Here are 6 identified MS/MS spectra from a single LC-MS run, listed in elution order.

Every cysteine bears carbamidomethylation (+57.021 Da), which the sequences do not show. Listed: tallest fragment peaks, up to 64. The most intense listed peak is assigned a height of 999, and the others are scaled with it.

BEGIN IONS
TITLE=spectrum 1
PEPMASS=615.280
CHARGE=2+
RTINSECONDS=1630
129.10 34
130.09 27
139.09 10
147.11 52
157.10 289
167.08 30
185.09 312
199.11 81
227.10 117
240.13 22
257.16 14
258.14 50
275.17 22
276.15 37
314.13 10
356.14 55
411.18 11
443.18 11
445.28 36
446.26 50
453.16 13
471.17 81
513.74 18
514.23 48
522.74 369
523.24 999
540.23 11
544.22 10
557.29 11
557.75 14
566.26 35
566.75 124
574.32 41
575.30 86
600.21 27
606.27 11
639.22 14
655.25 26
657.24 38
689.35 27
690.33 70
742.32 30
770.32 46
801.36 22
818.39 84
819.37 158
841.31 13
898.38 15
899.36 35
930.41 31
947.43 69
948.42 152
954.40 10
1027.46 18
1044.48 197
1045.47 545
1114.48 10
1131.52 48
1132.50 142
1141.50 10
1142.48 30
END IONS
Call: PSPEEDEGIQ(+0.98)K
Assignment confidence: very strong, 99%
Alternative assignments: none in contention
Intensity explained: 76%; Organism: Homo sapiens
Annotated peaks: y_9++ at 523.24 | y_9 at 1045.47 | b_2 at 185.09 | a_2 at 157.10 | y_7 at 819.37 | y_8 at 948.42 | y_10 at 1132.50 | y_10++ at 566.75 | int PE at 227.10 | y_5 at 575.30 | int PE-CO at 199.11 | int PEED at 471.17 | y_6 at 690.33 | int PEE at 356.14 | y_1 at 147.11 | y_2-H2O at 258.14 | y_4 at 446.26 | y_9-H2O++ at 514.23 | int PEEDEG at 657.24 | y_2 at 276.15 | y_1-H2O at 129.10 | y_8-H2O at 930.41 | b_2-H2O at 167.08 | int PEEDE at 600.21 | y_1-NH3 at 130.09 | b_6 at 655.25 | y_7-H2O at 801.36 | y_9-H2O at 1027.46 | y_10-H2O++ at 557.75 | b_8 at 841.31 | precursor-H2O++ at 606.27 | y_5-H2O at 557.29 | int SPEE at 443.18 | b_4 at 411.18 | b_5 at 540.23 | y_10-H2O at 1114.48 | b_9 at 954.40 | int SPE at 314.13

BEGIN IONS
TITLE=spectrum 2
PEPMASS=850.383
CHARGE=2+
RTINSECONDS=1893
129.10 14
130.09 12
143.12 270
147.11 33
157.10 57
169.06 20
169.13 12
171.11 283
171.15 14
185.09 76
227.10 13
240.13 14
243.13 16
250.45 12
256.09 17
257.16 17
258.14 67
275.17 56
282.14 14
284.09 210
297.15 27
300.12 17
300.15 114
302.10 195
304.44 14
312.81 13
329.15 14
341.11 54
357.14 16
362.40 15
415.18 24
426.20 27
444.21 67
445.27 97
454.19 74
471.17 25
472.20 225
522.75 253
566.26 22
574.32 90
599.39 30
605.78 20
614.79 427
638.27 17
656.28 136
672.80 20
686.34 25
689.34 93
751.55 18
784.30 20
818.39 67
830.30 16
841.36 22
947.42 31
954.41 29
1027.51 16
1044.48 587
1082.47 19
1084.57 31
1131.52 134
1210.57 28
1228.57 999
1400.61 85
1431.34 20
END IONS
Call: GLEGDPSPEEDEGIQK
Assignment confidence: very strong, 99%
Alternative assignments: none in contention
Intensity explained: 90%; Organism: Homo sapiens
Annotated peaks: y_11 at 1228.57 | y_9 at 1044.48 | y_11++ at 614.79 | b_2 at 171.11 | a_2 at 143.12 | y_9++ at 522.75 | b_5 at 472.20 | int EGD-H2O at 284.09 | int EGD at 302.10 | b_7 at 656.28 | y_10 at 1131.52 | b_3 at 300.15 | y_4 at 445.27 | y_6 at 689.34 | y_5 at 574.32 | y_13 at 1400.61 | int PS at 185.09 | b_5-H2O at 454.19 | a_5 at 444.21 | y_2-NH3 at 258.14 | y_7 at 818.39 | int PS-CO at 157.10 | y_2 at 275.17 | y_1 at 147.11 | y_8 at 947.42 | y_11-H2O at 1210.57 | int PEED at 471.17 | int LEGD at 415.18 | y_10++ at 566.26 | y_11-H2O++ at 605.78 | y_2-H2O at 257.16 | b_7-H2O at 638.27 | int GDPS at 357.14 | int LE at 243.13 | y_1-H2O at 129.10 | b_3-H2O at 282.14 | int PE at 227.10 | y_1-NH3 at 130.09

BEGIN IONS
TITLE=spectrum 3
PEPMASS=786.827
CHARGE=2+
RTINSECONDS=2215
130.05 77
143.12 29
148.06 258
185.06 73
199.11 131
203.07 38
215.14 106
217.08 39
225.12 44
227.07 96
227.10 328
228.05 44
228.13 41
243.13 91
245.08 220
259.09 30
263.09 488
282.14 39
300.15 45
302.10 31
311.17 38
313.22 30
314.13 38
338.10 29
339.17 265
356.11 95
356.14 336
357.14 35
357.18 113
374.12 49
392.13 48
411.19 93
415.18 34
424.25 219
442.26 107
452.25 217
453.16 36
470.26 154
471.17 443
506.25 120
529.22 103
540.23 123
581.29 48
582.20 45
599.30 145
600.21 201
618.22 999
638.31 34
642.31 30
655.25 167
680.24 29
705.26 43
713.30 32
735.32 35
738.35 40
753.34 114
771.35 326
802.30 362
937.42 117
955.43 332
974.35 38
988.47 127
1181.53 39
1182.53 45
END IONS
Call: ELGGLEGDPSPEEDE
Assignment confidence: very strong, 99%
Alternative assignments: none in contention
Intensity explained: 84%; Organism: Homo sapiens
Annotated peaks: y_5 at 618.22 | y_2 at 263.09 | int PEED at 471.17 | y_7 at 802.30 | int PEE at 356.14 | b_10 at 955.43 | int PE at 227.10 | b_8 at 771.35 | b_4-H2O at 339.17 | y_1 at 148.06 | y_2-H2O at 245.08 | b_5-H2O at 452.25 | y_5-H2O at 600.21 | int PSPEED at 655.25 | b_5 at 470.26 | b_6 at 599.30 | int PE-CO at 199.11 | int PSPEE at 540.23 | b_10-H2O at 937.42 | b_8-H2O at 753.34 | b_4 at 357.18 | a_5 at 442.26 | a_2 at 215.14 | int PSPE at 411.19 | b_2 at 243.13 | y_1-H2O at 130.05 | y_3-H2O at 374.12 | b_6-H2O at 581.29 | y_3 at 392.13 | b_3 at 300.15 | b_12 isotope at 1182.53 | b_2-H2O at 225.12 | y_6 at 705.26 | int LGG at 228.13 | b_3-H2O at 282.14 | b_12 at 1181.53 | int SPE at 314.13 | y_9 at 974.35 | int GDPS at 357.14 | b_7-H2O at 638.31 | int LEGD at 415.18 | int EGD at 302.10 | int EE at 259.09

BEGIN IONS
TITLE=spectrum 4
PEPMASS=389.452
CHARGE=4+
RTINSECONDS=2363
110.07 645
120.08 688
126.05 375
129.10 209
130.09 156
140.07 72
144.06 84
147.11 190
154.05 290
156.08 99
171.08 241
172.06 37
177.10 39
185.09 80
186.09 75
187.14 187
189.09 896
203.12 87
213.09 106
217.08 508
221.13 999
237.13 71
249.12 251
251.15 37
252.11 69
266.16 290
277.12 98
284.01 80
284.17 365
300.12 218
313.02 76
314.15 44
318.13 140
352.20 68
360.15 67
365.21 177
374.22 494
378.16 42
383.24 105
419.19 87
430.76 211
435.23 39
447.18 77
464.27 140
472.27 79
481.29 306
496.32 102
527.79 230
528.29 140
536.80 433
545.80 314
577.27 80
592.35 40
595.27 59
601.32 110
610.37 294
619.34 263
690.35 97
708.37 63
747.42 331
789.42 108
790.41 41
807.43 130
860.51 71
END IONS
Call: SETFETLHNLVHK
Assignment confidence: very strong, 99%
Alternative assignments: none in contention
Intensity explained: 72%; Organism: Homo sapiens
Annotated peaks: int TF-CO at 221.13 | a_2 at 189.09 | imm F at 120.08 | imm H at 110.07 | b_2 at 217.08 | y_6++ at 374.22 | y_9-H2O++ at 536.80 | y_2 at 284.17 | y_6 at 747.42 | y_9++ at 545.80 | y_8++ at 481.29 | y_5 at 610.37 | y_2-H2O at 266.16 | y_10++ at 619.34 | int TF at 249.12 | b_3-H2O at 300.12 | y_7++ at 430.76 | y_1-H2O at 129.10 | y_1 at 147.11 | y_1-NH3 at 130.09 | b_3 at 318.13 | y_3 at 383.24 | y_4 at 496.32 | int FE at 277.12 | y_8-H2O++ at 472.27 | b_4-H2O at 447.18 | int VH at 237.13 | y_7 at 860.51 | int HN at 252.11 | int TLH at 352.20 | int ETF-H2O at 360.15 | int ETF at 378.16 | int LH at 251.15

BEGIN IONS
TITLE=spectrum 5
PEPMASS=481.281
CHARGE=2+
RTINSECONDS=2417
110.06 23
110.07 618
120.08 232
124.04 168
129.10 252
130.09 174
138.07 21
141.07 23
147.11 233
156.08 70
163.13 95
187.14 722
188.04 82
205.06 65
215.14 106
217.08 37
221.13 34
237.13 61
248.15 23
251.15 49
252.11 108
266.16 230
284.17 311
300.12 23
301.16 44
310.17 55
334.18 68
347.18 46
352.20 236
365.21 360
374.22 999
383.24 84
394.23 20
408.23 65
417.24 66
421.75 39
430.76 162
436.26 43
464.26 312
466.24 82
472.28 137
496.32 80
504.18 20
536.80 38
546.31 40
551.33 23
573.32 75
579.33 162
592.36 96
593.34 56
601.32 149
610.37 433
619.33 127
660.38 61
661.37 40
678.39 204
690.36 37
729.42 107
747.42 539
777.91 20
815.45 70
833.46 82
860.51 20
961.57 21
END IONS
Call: TLHNLVHK
Assignment confidence: very strong, 99%
Alternative assignments: none in contention
Intensity explained: 74%; Organism: Homo sapiens
Annotated peaks: y_6++ at 374.22 | a_2 at 187.14 | imm H at 110.07 | y_6 at 747.42 | y_5 at 610.37 | int HNLV at 464.26 | y_2 at 284.17 | y_1-H2O at 129.10 | b_3 at 352.20 | y_1 at 147.11 | y_2-H2O at 266.16 | b_6 at 678.39 | y_1-NH3 at 130.09 | b_5 at 579.33 | y_7++ at 430.76 | precursor-H2O++ at 472.28 | int HN at 252.11 | b_2 at 215.14 | y_3 at 383.24 | b_4 at 466.24 | y_4 at 496.32 | b_7 at 815.45 | b_3-H2O at 334.18 | b_7++ at 408.23 | int VH at 237.13 | b_6-H2O at 660.38 | y_5-NH3 at 593.34 | int LH at 251.15 | b_6-NH3 at 661.37 | a_5 at 551.33 | y_7 at 860.51

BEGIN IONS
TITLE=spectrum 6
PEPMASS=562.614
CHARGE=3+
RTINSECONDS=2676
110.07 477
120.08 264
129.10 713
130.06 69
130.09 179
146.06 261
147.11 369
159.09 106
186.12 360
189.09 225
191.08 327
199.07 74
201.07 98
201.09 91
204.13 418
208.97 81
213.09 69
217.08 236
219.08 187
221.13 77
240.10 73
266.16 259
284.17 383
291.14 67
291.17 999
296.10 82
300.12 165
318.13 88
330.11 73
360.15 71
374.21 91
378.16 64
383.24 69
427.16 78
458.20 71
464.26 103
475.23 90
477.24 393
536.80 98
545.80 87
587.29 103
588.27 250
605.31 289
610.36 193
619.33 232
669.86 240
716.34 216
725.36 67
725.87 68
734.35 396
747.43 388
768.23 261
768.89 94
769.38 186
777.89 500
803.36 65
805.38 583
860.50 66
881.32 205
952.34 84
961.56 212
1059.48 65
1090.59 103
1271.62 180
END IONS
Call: MSETFETLHNLVHK
Assignment confidence: very strong, 99%
Alternative assignments: none in contention
Intensity explained: 50%; Organism: Homo sapiens
Annotated peaks: y_1-H2O at 129.10 | y_13++ at 777.89 | imm H at 110.07 | y_6 at 747.43 | y_2 at 284.17 | y_1 at 147.11 | a_2 at 191.08 | imm F at 120.08 | y_2-H2O at 266.16 | y_11++ at 669.86 | y_10++ at 619.33 | y_8 at 961.56 | y_5 at 610.36 | b_2 at 219.08 | y_13-NH3++ at 769.38 | y_1-NH3 at 130.09 | int SET-H2O at 300.12 | int HNLV at 464.26 | y_9 at 1090.59 | b_2-H2O at 201.07 | y_9-H2O++ at 536.80 | y_13-H2O++ at 768.89 | y_6++ at 374.21 | int SET at 318.13 | y_9++ at 545.80 | b_3-H2O at 330.11 | int ETF-H2O at 360.15 | y_3 at 383.24 | y_12-NH3++ at 725.87 | y_12-H2O++ at 725.36 | y_7 at 860.50 | int ETF at 378.16

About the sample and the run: Taxonomy: Homo sapiens. Acquired with HCD fragmentation.